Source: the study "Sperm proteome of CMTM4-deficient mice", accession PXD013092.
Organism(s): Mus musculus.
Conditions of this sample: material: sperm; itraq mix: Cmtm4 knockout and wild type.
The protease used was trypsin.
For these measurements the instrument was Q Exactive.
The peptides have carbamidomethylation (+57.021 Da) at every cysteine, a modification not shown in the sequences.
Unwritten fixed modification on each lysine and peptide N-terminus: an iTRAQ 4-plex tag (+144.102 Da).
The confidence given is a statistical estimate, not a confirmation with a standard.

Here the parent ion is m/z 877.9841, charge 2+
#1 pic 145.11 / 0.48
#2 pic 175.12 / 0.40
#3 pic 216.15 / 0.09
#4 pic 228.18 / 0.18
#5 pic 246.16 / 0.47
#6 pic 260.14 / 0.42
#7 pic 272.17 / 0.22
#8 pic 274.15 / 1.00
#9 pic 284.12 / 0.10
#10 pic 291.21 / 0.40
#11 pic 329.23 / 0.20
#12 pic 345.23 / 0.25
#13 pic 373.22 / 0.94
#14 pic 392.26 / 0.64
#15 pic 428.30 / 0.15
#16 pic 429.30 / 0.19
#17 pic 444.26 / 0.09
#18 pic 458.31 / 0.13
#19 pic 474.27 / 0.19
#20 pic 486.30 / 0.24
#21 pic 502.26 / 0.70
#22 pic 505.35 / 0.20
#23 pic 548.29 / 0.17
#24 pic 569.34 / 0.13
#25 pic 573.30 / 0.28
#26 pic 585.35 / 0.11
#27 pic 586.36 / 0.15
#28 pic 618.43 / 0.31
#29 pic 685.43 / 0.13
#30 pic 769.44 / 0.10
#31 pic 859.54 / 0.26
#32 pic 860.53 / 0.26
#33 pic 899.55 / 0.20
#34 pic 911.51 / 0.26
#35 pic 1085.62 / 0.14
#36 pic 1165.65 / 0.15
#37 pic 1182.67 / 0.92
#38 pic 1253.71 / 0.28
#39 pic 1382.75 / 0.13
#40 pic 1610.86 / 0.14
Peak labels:
- y1 +R, 175.12
- y2 +P, 272.17
- y6, 899.55
- y8 +GE, 1085.62
- y9 +P, 1182.67
- y10 +A, 1253.71
- y11 +E, 1382.75
- b1 +E, 274.15
- b2 +V, 373.22
- b3 +E, 502.26
- b4 +A, 573.30
- y5-NH3, 769.44
- y9-NH3, 1165.65
- a1, 246.16
- a2, 345.23
- a3, 474.27
- int PGE, 284.12
- cleaved tag, 145.11
Top candidate: EVEAPGELNQKPR
Match probability: 99%
PTMs: only the fixed ones; Elemental formula: C70[13C]6H127N21[15N]2O24; Precursor error: -1.7 ppm; Explained intensity: 59%; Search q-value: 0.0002; Order not fixed by the main ion series: G6-E7, L8-K11